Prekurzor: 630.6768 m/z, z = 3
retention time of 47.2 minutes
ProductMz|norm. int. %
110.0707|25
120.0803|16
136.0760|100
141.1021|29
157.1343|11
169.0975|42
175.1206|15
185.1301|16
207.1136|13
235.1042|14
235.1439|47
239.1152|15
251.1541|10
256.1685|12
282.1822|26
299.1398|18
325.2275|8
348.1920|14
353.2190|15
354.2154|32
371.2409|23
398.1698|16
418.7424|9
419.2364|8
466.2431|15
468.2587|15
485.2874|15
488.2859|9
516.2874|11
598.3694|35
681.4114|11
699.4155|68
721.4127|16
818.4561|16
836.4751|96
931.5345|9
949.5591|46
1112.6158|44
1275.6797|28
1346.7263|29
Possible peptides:
1. YVPAIAYYIHTLNPVR [99%]
Modifications: none | Molecular formula: C91H136N22O22 | Monoisotopic mass: 1889.0200 Da | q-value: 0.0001 | Protein match: Carboxypeptidase (CPVL, G1TBX4) | Protein positions: 211-226 | Taxon: Oryctolagus cuniculus | Measured neutral mass: 1889.009 Da | Residues whose order the peaks leave open: Y1-I5, P14-V15
Fragment assignments: 136.0760 Y immonium; 836.4751 y7; 699.4155 y6; 235.1439 a2; 949.5591 y8; 1112.6158 y9; 169.0975 PA internal; 598.3694 y5; 354.2154 y3-NH3; 1346.7263 y11; 141.1021 PA-CO internal; 1275.6797 y10; 282.1822 PAI internal; 110.0707 H immonium; 371.2409 y3; 818.4561 y7-H2O; 398.1698 AYY internal; 185.1301 AI internal; 485.2874 y4; 468.2587 y4-NH3; 466.2431 HTLN internal; 175.1206 y1; 239.1152 HT internal; 353.2190 PAIA internal; 348.1920 IAY internal; 256.1685 AIA internal; 681.4114 y6-H2O; 157.1343 AI-CO internal; 418.7424 y7^2

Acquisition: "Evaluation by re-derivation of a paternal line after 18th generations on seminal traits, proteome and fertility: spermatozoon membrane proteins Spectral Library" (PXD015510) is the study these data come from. Source organism: Oryctolagus cuniculus cuniculus. Experimental condition: strain: paternal line R; material: spermatozoa. Cleavage enzyme: trypsin. What were the spectra measured on? TripleTOF 5600.